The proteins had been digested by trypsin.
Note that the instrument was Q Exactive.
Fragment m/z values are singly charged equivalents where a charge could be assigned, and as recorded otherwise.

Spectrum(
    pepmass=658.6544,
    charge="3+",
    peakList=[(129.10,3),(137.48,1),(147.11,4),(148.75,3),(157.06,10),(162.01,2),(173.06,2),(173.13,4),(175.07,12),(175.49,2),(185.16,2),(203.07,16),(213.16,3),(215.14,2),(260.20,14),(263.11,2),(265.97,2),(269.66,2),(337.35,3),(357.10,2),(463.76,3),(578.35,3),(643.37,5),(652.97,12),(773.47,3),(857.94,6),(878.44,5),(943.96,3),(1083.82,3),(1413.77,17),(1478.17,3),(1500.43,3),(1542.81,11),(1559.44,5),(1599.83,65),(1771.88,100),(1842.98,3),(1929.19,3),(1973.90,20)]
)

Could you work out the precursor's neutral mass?
1972.941 Da [(m/z − 1.00728) × 3].

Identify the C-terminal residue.
K, that is, lysine.

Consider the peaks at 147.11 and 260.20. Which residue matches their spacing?
Gap 113.09: leucine or isoleucine (L/I), residue mass 113.08.

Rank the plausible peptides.
  SDGDGEEERPVEALMVLK [99%]

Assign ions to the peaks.
| m/z | ion |
|---|---|
| 147.11 | y1 +K |
| 260.20 | y2 +L |
| 578.35 | y10 2+ |
| 1413.77 | y12 +EE |
| 1542.81 | y13 +E |
| 1599.83 | y14 +G |
| 857.94 | y15 2+ +D |
| 1771.88 | y16 +G |
| 943.96 | y17 2+ +D |
| 203.07 | b2 +SD |
| 129.10 | y1-H2O |
| 357.10 | b4-H2O |
| 175.07 | a2 |
| 652.97 | precursor-NH3 3+ |
| 173.06 | DG internal |
| 185.16 | VL-CO internal |
| 213.16 | VL internal |